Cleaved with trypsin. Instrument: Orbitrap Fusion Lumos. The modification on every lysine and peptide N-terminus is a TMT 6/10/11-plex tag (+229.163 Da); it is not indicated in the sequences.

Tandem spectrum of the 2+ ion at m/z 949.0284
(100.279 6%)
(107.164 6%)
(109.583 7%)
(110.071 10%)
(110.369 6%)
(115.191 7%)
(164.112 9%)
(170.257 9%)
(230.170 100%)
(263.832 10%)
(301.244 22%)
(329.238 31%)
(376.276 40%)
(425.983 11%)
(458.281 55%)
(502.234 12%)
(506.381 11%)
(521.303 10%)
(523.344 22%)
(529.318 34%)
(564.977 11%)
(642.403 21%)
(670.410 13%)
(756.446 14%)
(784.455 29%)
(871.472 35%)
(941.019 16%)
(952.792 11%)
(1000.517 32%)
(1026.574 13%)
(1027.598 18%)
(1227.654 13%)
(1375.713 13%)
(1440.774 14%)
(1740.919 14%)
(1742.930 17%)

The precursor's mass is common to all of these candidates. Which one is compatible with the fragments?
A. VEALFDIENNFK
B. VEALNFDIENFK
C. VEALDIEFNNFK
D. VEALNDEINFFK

Best fit: D

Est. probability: 99%
Fragment annotation:
mz,ion
230.170,tag ion
301.244,a(1)
329.238,b(1)
376.276,y(1)
458.281,b(2)
523.344,y(2)
529.318,b(3)
642.403,b(4)
670.410,y(3)
756.446,b(5)
784.455,y(4)
871.472,b(6)
1000.517,b(7)
1026.574,y(6)